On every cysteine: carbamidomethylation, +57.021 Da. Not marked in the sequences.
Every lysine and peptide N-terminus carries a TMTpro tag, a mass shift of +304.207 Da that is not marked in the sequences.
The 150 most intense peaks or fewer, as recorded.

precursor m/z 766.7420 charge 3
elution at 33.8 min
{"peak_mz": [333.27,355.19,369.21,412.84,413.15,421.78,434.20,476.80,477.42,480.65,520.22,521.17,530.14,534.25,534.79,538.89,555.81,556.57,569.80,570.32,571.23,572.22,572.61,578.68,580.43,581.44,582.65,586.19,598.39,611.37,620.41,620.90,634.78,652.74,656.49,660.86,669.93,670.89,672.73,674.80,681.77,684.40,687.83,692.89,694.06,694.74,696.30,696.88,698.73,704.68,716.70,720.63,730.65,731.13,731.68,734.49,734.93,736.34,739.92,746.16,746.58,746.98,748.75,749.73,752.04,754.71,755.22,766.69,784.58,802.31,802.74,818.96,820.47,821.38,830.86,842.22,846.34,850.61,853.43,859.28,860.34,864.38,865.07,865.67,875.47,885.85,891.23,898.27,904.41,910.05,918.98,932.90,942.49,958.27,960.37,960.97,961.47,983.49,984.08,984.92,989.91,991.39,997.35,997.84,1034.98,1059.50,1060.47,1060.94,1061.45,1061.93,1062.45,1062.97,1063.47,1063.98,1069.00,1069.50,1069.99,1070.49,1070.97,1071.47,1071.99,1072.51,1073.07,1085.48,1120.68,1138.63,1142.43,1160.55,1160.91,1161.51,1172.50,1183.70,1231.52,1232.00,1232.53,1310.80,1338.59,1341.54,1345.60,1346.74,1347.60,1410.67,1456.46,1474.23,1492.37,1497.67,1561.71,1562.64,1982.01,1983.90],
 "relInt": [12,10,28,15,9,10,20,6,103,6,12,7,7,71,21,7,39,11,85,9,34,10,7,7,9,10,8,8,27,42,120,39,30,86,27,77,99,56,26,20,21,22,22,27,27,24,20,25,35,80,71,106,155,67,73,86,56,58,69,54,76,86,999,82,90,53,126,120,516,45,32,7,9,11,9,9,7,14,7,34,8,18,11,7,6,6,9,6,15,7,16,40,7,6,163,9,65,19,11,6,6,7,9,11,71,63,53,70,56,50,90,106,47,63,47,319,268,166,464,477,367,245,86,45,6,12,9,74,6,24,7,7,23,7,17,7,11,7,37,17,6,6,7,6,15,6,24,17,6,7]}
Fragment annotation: y4 at 434.20, y5 at 571.23, y6 at 731.13, y7 at 859.28, y8 at 960.37, y9 at 1059.50, y10 at 1160.55, y11 at 1231.52, y12 at 1345.60, y14 at 1561.71, b1^2 at 369.21, b3^2 at 477.42, b5^2 at 569.80, b6^2 at 620.41, b7^2 at 669.93, b8^2 at 720.63, b9^2 at 784.58, b11^2 at 932.90, b14^2 at 1062.97, y5 iso1 at 572.22, y7 iso1 at 860.34, y9 iso1 at 1060.47, y12 iso1 at 1346.74, y14 iso1 at 1562.64
Peptide matches:
1) KSENATVTQCHTGTR (prob. 99%)
Mods: only the fixed ones
Calculated mass: 2297.2043 Da
Precursor mass error: -0.1 ppm
Bonds covered: 11 of 14
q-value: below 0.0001
Taxon: Streptomyces formicae
Precursor neutral mass: 2297.204 Da

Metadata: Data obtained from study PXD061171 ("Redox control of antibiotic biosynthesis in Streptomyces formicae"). Material from Streptomyces formicae was analysed. Conditions of this sample: material: whole-cell biomass; medium: SFM agar; time: 5 days growth. Digested with trypsin. Fragment spectra were generated by CID and measured on Orbitrap Eclipse. The fragment scans are low resolution (about ±0.5 m/z).